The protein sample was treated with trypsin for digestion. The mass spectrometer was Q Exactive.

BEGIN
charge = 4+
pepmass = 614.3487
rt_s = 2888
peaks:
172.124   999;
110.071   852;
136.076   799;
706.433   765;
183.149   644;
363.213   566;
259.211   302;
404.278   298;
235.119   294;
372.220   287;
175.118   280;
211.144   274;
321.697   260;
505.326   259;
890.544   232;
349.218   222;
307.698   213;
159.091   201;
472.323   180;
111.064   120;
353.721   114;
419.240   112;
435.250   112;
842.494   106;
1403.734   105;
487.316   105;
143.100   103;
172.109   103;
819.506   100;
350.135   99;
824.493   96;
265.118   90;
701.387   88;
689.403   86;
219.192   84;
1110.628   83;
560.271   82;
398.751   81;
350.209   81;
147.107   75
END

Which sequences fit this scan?
[iTRAQ8plex]-VTHTVPIYEGYALPHAILR
Estimated confidence: 0.99

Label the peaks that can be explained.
{"Imm-H": 110.071, "Imm-Y": 136.076, "y1": 175.118, "int PI-CO": 183.149, "int PI": 211.144, "int PH": 235.119, "b3^2": 321.697, "int YEG": 350.135, "y6^2": 353.721, "b4-H2O^2": 363.213, "b4^2": 372.220, "b1": 404.278, "int ALPH": 419.240, "y4": 472.323, "b2-H2O": 487.316, "b2": 505.326, "int PIYEG": 560.271, "y6-NH3": 689.403, "b10^2": 701.387, "y6": 706.433, "y7": 819.506, "b5-H2O": 824.493, "b5": 842.494, "y8": 890.544, "y10": 1110.628}

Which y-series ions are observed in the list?
y1, y4, y6, y7, y8 and y10.

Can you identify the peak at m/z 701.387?
You are looking at b10^2 at m/z 701.387, which corresponds to the first 10 residues (VTHTVPIYEG), charge 2+.

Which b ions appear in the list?
b1, b2, b3, b4, b5 and b10.